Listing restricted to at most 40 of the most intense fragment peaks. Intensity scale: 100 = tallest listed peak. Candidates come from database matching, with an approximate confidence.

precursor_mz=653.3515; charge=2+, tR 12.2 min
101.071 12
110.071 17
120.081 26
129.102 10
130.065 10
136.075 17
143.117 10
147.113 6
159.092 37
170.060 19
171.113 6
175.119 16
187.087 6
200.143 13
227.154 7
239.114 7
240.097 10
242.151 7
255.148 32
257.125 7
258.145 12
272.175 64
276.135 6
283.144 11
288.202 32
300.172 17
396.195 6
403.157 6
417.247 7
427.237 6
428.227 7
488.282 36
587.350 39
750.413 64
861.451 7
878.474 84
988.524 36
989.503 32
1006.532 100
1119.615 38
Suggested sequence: WLQQYVAELR
Certainty: very high, 99%
Next best: n/a
Mods: none
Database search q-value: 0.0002
Order taken from the database: none
Identified fragments:
m/z 101.07: imm(Q)
m/z 136.08: imm(Y)
m/z 143.12: int VA-CO
m/z 159.09: imm(W)
m/z 171.11: int VA
m/z 175.12: y1
m/z 242.15: int LQ
m/z 257.13: int QQ
m/z 272.18: a2
m/z 288.20: y2
m/z 300.17: b2
m/z 417.25: y3
m/z 428.23: b3
m/z 488.28: y4
m/z 587.35: y5
m/z 750.41: y6
m/z 861.45: y7-NH3
m/z 878.47: y7
m/z 988.52: y8-H2O
m/z 989.50: y8-NH3
m/z 1006.53: y8
m/z 1119.62: y9

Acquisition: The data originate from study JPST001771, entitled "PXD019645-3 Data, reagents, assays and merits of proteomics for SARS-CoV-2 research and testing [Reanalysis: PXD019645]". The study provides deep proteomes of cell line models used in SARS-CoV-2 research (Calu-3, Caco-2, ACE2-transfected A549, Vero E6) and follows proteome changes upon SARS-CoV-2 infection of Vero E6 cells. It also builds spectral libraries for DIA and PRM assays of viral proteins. Conditions of this sample: material: cells. Digest: trypsin. The mass spectrometer used for acquisition was Orbitrap Fusion Lumos.